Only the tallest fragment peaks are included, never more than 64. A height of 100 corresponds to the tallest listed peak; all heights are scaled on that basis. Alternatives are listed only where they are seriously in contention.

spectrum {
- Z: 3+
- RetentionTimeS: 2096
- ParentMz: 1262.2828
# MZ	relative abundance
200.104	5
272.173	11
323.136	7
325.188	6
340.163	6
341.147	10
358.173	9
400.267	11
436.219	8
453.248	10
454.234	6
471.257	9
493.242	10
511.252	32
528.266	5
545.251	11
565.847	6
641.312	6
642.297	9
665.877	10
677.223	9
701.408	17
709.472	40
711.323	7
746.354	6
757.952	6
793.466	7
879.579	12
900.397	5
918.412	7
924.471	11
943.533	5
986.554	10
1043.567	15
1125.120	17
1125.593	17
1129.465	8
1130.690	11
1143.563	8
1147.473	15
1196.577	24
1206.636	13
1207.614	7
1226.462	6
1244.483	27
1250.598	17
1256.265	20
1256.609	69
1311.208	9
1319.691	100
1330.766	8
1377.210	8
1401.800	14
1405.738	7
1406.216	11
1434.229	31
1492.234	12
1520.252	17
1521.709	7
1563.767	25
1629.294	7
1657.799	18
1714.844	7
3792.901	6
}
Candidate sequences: unassigned

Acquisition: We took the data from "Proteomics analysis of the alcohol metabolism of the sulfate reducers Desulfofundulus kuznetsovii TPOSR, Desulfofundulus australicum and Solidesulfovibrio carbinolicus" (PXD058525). Conditions of this sample: organism: Desulfofundulus kuznetsovii; strain: TPOSR; material: cells; genotype: wild type; treatment: electron donor: butanol; dose: 5 mM; medium: sulfate basal medium with cobalt and vitamin B12; time: mid-exponential phase; setting: 55 °C. Digest: trypsin. MS instrument: Orbitrap Exploris 480 | fragmentation: HCD.